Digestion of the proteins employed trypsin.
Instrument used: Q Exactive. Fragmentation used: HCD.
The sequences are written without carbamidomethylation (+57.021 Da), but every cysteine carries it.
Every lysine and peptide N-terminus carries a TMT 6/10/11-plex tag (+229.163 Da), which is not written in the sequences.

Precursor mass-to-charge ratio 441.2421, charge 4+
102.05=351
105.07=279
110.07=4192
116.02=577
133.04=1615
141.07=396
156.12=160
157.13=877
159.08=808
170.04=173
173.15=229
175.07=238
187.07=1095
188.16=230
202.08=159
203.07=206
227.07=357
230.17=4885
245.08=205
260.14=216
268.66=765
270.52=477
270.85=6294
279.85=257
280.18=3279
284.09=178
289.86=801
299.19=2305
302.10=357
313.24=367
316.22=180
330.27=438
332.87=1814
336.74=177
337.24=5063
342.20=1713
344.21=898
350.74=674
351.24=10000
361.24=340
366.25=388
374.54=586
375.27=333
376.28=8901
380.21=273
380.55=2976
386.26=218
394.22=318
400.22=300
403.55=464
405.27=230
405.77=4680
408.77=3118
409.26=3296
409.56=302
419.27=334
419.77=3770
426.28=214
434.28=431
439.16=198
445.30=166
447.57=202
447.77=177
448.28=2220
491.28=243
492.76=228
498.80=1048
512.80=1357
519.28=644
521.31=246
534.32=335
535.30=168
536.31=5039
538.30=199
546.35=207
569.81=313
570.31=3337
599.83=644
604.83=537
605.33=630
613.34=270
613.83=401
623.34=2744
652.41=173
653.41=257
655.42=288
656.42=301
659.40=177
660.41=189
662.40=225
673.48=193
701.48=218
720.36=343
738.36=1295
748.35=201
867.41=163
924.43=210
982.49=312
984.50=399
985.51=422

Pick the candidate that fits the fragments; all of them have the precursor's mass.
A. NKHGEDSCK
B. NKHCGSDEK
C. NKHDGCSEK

A fits best. Series b and y, matched ions: 20 for A, 7 for B and 7 for C.

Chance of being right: 0.99
What each peak is: 351.24 b2^2, 376.28 y1, 536.31 y2, 230.17 whole tag, 110.07 Imm-H, 419.77 b3^2, 570.31 b6^2, 280.18 b3^3, 380.55 b6^3, 623.34 y3, 299.19 b4^3, 448.28 b4^2, 342.20 b5^3, 133.04 Imm-C(cam), 512.80 b5^2, 738.36 y4, 187.07 int GE, 344.21 b1, 159.08 int GE-28, 268.66 y2^2, 519.28 y2-17, 605.33 y3-18, 604.83 b7-18^2, 613.83 b7^2, 227.07 int ED-18, 302.10 int GED, 102.05 Imm-E, 720.36 y4-18, 409.56 b7^3, 175.07 int DS-28, 701.48 b2, 260.14 y2-17^2, 924.43 y6, 203.07 int DS, 245.08 int ED, 439.16 int HGED, 673.48 a2, 316.22 a1, 284.09 int GED-18, 867.41 y5